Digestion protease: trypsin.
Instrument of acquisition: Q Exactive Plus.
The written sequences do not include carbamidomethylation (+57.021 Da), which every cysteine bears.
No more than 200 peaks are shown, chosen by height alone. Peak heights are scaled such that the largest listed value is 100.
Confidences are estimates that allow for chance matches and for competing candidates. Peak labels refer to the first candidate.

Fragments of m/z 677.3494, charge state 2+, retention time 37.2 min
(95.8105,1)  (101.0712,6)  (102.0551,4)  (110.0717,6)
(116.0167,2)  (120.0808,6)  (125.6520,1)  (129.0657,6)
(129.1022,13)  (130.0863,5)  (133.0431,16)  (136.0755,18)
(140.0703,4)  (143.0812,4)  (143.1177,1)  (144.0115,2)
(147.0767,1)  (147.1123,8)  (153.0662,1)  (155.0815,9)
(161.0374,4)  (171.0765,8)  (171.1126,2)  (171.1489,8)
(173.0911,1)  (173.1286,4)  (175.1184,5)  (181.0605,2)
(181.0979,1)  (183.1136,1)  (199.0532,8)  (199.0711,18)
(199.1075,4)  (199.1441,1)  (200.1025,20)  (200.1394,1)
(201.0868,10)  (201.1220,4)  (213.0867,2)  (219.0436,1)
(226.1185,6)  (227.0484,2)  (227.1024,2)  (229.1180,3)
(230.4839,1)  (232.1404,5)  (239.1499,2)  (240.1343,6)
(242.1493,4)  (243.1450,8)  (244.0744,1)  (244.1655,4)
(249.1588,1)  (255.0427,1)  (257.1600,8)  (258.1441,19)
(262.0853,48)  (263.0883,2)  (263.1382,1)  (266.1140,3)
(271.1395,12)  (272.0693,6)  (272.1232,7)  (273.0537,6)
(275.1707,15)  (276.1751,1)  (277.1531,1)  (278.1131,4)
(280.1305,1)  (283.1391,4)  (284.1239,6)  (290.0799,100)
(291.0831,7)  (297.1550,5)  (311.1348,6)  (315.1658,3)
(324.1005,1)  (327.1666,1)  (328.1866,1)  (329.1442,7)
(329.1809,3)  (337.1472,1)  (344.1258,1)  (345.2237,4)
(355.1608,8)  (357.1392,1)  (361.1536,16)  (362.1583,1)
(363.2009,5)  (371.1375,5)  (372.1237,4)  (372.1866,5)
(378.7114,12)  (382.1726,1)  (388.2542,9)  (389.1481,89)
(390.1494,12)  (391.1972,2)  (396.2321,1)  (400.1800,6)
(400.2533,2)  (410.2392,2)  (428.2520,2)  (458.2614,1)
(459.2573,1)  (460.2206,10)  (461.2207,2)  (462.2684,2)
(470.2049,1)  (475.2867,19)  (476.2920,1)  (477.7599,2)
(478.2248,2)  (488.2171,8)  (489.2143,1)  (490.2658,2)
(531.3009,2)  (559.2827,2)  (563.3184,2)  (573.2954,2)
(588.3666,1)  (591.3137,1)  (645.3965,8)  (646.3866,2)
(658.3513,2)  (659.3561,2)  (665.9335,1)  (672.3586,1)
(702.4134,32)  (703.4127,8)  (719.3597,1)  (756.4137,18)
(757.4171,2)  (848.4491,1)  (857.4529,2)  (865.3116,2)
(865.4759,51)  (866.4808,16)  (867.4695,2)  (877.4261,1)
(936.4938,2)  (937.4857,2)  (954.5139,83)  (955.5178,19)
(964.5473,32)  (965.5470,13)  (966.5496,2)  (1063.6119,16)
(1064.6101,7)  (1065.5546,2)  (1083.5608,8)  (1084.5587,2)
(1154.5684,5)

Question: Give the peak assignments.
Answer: y1 +R at 175.1184; y2 +G at 232.1404; y3 +L at 345.2237; y4 +W at 531.3009; y6 +PQ at 756.4137; y6²⁺ at 378.7114; y7 +T at 857.4529; y8 +P at 954.5139; y8²⁺ at 477.7599; y9 +E at 1083.5608; b2 +AG at 129.0657; b3 +A at 200.1025; b4 +A at 271.1395; b5 +E at 400.1800; y8-NH3 at 937.4857; y9-H2O at 1065.5546; b5-H2O at 382.1726; a2 at 101.0712; a4 at 243.1450; a5 at 372.1866; Imm-E at 102.0551; y6 13C at 757.4171; y8 13C at 955.5178; y9 13C at 1084.5587

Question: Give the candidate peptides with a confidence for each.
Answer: AGAAEPTPQWLGR
Est. probability: 99%
Looks chimeric with: CEVVYGGISIQK (2+), giving y1 at 147.1123; y2 at 275.1707; b2 at 290.0799; y3 at 388.2542; b3 at 389.1481; y4 at 475.2867; b4 at 488.2171; y5 at 588.3666; y7 at 702.4134; y8 at 865.4759; y9 at 964.5473; y10 at 1063.6119